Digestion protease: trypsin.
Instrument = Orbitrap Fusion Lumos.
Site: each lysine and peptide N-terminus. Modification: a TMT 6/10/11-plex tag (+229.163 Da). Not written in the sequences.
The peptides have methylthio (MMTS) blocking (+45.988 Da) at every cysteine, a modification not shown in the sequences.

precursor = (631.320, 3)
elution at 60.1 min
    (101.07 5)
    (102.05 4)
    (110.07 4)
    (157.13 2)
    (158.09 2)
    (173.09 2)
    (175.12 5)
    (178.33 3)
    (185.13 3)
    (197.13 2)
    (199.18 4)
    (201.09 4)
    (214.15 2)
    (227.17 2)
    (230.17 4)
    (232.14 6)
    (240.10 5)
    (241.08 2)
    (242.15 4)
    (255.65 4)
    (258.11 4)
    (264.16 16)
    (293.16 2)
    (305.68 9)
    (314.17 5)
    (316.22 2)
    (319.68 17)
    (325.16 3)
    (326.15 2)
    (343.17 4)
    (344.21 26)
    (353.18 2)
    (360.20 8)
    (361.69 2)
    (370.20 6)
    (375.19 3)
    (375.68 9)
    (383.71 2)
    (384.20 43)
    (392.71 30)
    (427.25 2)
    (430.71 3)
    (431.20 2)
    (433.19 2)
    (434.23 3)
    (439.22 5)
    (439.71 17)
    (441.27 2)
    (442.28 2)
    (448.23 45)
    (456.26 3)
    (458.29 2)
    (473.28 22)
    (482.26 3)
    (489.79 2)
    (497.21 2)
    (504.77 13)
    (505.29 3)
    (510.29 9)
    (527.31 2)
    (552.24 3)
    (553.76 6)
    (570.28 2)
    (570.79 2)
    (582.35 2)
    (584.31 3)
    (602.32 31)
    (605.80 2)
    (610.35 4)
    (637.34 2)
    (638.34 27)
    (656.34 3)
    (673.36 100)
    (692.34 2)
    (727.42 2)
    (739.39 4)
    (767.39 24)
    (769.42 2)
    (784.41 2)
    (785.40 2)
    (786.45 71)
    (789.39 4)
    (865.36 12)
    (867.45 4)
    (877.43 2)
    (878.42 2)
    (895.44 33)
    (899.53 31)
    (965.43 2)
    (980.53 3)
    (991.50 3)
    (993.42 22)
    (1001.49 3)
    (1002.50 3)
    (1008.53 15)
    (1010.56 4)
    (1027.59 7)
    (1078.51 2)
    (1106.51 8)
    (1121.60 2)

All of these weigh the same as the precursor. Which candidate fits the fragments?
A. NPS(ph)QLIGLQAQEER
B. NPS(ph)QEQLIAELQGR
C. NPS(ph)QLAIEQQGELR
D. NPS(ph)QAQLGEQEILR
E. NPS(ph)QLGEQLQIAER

B: NPS(ph)QEQLIAELQGR. Match counts for b and y ions: 3 for A, 14 for B, 4 for C, 3 for D and 4 for E.

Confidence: 0.99
Fragment annotation: 101.07 is imm(Q), 102.05 is imm(E), 157.13 is int(IA-28), 158.09 is y1-17, 173.09 is int(AE-28), 175.12 is y1, 185.13 is int(IA), 199.18 is int(LI-28), 201.09 is int(AE), 214.15 is int(QL-28), 227.17 is int(LI), 230.17 is tag ion, 232.14 is y2, 240.10 is int(QE-18), 242.15 is int(QL), 258.11 is int(QE), 314.17 is int(IAE), 316.22 is a1, 343.17 is y3-17, 344.21 is b1, 360.20 is y3, 427.25 is int(LIAE), 441.27 is b2, 456.26 is y4-17, 473.28 is y4, 505.29 is y9-18^2, 510.29 is b3-98, 584.31 is y5-18, 602.32 is y5, 638.34 is b4-98, 656.34 is y6-17, 673.36 is y6, 767.39 is b5-98, 769.42 is y7-17, 786.45 is y7, 865.36 is b5, 895.44 is b6-98, 899.53 is y8, 965.43 is a6, 993.42 is b6, 1008.53 is b7-98, 1010.56 is y9-17, 1027.59 is y9, 1078.51 is a7, 1106.51 is b7